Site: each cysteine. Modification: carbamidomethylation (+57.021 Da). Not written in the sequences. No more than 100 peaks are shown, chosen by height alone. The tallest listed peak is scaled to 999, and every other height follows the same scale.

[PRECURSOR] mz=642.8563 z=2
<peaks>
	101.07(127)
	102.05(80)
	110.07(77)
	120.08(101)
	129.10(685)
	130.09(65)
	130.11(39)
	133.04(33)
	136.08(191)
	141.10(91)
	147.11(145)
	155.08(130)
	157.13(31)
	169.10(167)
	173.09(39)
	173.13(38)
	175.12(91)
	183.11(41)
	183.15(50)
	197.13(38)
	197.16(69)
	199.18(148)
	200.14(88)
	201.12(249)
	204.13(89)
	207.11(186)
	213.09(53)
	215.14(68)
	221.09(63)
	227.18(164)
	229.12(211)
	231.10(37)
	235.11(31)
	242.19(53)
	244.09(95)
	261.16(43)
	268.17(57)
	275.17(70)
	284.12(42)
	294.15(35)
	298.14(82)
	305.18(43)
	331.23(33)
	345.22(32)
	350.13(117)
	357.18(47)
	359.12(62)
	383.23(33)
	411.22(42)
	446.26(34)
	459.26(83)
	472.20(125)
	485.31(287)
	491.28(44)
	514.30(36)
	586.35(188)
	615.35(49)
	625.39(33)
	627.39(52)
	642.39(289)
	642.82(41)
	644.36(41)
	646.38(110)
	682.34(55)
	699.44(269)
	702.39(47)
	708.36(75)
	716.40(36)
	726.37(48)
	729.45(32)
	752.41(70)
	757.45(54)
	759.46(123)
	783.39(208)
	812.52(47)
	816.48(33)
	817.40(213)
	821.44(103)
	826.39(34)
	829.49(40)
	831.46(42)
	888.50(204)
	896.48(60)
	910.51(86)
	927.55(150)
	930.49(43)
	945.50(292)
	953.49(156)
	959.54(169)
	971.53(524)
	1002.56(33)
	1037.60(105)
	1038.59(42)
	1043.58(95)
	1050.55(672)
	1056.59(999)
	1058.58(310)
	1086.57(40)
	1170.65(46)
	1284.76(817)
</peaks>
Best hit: VEPAELSLDLAK, secure, 99%
Modifications: none
Elemental formula: C57H97N13O20
Bonds covered: 9 of 11
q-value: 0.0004
Order not fixed by the main ion series: V1-E2, L10-A11
Annotation: 147.11 [y1 +K]; 331.23 [y3 +LA]; 446.26 [y4 +D]; 646.38 [y6 +SL]; 759.46 [y7 +L]; 888.50 [y8 +E]; 959.54 [y9 +A]; 1056.59 [y10 +P]; 229.12 [b2 +VE]; 726.37 [b7]; 129.10 [y1-H2O]; 130.09 [y1-NH3]; 200.14 [y2-H2O]; 708.36 [b7-H2O]; 821.44 [b8-H2O]; 201.12 [a2]; 298.14 [internal EPA]; 411.22 [internal PAEL]; 102.05 [immonium E]; 130.11 [y1-H2O isotope]

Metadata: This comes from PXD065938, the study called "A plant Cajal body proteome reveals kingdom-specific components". Species of origin: Nicotiana benthamiana. Conditions of this sample: material: leaf nuclear fractions and isolated Cajal bodies; extract: fluorescence-activated sorted nuclei and particles, crosslink reversed; method: label-free, Orbitrap Exploris 480, top20 HCD; pooled peak list. The proteins had been digested by trypsin. These are deconvoluted peaks, so an ion of higher charge, the precursor included, can appear at its 1+ m/z.